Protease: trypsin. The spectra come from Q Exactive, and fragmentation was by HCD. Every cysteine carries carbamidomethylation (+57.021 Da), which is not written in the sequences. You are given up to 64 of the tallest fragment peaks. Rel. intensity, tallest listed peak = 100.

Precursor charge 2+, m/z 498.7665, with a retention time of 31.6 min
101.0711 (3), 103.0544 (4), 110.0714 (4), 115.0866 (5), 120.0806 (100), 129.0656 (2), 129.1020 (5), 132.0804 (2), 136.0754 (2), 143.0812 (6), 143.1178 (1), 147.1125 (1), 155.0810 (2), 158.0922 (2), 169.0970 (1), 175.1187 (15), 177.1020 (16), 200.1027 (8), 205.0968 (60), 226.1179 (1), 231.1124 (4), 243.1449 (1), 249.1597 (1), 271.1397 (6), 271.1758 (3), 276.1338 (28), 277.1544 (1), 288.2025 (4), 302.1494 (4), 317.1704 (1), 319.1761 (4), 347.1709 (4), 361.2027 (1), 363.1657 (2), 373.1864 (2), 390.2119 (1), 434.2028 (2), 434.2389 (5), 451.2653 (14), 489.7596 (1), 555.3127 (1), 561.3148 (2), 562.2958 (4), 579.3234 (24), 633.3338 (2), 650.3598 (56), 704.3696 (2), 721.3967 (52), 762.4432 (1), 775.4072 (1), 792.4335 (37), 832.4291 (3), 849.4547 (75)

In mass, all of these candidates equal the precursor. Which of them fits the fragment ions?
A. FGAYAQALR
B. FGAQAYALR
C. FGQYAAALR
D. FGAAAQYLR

D

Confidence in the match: high, 99%
Assigned peaks:
101.07,imm(Q)
115.09,int(AA-28)
120.08,imm(F)
129.07,int(GA)
136.08,imm(Y)
143.08,int(AA)
158.09,y1-17
175.12,y1
177.10,a2
200.10,int(AQ)
205.10,b2
249.16,int(YL-28)
271.14,int(AAQ)
271.18,y2-17
276.13,b3
277.15,int(YL)
288.20,y2
317.17,y5-17^2
319.18,a4
347.17,b4
361.20,y6^2
363.17,int(AQY)
434.20,int(AAQY)
434.24,y3-17
451.27,y3
489.76,prec-18^2
561.31,y4-18
562.30,y4-17
579.32,y4
633.33,y5-17
650.36,y5
704.37,y6-17
721.40,y6
775.41,y7-17
792.43,y7
832.43,y8-17
849.45,y8